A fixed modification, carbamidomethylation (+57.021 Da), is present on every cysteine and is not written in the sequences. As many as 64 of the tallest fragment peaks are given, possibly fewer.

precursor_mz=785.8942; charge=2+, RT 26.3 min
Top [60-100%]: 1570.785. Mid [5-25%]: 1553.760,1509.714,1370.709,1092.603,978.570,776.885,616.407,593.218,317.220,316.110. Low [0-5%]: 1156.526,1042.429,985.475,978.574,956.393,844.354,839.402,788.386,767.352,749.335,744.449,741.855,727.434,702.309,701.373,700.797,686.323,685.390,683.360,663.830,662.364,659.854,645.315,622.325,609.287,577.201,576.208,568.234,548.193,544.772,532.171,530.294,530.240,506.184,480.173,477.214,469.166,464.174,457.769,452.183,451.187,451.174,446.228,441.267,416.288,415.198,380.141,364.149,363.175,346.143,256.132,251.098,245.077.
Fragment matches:
ion	m/z
y3	317.220
y4	416.288
y6	616.407
y7	744.449
y8++	441.267
y9	978.574
y10	1092.603
y12	1370.709
b3	316.110
b5	593.218
b9	1042.429
y7-NH3	727.434
y13-NH3++	741.855
prec-H2O++	776.885
prec	1570.785
internal PHQSIV	662.364
Best match: AEDYNPHQSIVGIK (99%)
Calculated monoisotopic mass: 1569.7787 Da; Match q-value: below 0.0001; From protein: 3-hydroxyacyl-[acyl-carrier-protein] dehydratase FabZ (fabZ, B8GWR2); Protein positions: 34-47; Protein's organism: Caulobacter vibrioides; Residues whose order the peaks leave open: A1-E2, G12-K14

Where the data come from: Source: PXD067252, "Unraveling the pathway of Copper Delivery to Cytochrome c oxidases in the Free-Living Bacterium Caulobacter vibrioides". Sample source (organism): Caulobacter vibrioides NA1000. The digestion used trypsin. For these measurements the instrument was timsTOF Pro.